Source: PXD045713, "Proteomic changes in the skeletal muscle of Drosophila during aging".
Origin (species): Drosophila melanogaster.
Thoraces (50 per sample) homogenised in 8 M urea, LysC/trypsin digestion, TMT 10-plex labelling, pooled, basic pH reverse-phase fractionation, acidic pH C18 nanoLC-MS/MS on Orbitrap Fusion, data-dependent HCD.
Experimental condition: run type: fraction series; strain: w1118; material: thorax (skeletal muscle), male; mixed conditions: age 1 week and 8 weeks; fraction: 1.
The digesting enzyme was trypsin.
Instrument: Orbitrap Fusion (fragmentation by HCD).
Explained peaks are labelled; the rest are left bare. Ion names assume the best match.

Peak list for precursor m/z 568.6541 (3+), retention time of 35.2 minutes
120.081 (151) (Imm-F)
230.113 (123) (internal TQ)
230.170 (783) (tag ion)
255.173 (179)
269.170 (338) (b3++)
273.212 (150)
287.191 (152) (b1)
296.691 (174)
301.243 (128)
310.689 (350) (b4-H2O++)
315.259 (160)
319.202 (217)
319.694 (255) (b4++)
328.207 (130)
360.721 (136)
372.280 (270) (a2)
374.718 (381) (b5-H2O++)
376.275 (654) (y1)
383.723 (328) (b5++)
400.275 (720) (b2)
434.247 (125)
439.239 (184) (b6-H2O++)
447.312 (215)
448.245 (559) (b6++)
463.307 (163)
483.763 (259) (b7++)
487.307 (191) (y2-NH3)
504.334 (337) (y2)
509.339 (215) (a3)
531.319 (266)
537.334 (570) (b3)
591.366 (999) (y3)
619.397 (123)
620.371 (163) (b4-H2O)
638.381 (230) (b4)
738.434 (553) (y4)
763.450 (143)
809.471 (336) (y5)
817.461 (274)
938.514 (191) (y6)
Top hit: (+229.16)-GIHTQEAFSQK(+229.16) (0.99)
PTMs: a TMT 6/10/11-plex tag on the N-terminus and a TMT 6/10/11-plex tag on K11
Calculated monoisotopic mass: 1702.9408 Da
Backbone bonds with an ion: 10 of 10
Precursor neutral mass: 1702.940 Da